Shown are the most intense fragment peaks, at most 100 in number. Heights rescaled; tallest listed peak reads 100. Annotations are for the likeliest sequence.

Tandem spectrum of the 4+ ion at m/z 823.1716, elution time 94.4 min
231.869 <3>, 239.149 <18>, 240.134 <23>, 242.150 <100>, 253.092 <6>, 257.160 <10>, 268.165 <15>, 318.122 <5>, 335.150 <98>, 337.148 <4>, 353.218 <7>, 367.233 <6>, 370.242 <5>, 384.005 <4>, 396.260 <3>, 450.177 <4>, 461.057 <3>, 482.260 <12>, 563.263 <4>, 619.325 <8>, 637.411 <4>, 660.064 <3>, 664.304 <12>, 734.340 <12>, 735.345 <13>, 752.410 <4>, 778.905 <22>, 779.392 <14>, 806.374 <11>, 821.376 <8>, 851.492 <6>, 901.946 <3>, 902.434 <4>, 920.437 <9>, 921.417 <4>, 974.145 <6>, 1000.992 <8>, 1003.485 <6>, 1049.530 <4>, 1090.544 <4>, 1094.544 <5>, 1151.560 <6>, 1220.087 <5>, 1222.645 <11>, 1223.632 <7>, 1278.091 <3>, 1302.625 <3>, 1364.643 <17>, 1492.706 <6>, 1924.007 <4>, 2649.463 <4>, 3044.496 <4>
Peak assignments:
  335.150 y2 +C(+57.02)R
  450.177 y3 +D
  563.263 y4 +L
  664.304 y5 +T
  735.345 y6 +A
  806.374 y7 +A
  920.437 y8 +N
  1090.544 y10 +GL
  778.905 y14 2+
  1000.992 y18 2+
  1151.560 y21 2+ +DSV
  1220.087 y22 2+ +H
  974.145 y27 3+
  242.150 b2 +LQ
  370.242 b3 +K
  637.411 b6 +PAV
  851.492 b8 +VD
  318.122 y2-NH3
  353.218 b3-NH3
  253.092 internal-DH
  257.160 internal-QK
  268.165 internal-PAV
  367.233 internal-PAVV
  396.260 internal-KPAV
  482.260 internal-PAVVD
Peptide call: LQKPAVVDHDSVTVEDPNRVGLNAATLDC(+57.02)R
Confidence: 99%
Modified residues: carbamidomethylation on C29
Molecular formula: C138H229N43O48S
Calculated mass: 3288.6521 Da
Error: +1.6 ppm
Intensity explained: 67%
Bond coverage: 15 of 29
Protein match: Uncharacterized protein (LtaPh_1507700, A0A640KDV4)
Location: 132-161
Species: Leishmania tarentolae
Measured neutral mass: 3288.657 Da
Stretches of unproven order: L1-Q2, P4-V6, V7-D8, D10-V12, T13-D16, P17-V20, G21-L22, C29-R30

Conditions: Organisms in this study: Leishmania tarentolae and Trypanosoma cruzi cruzi. Digestion enzyme: trypsin. How were the spectra acquired? On Q Exactive, using HCD.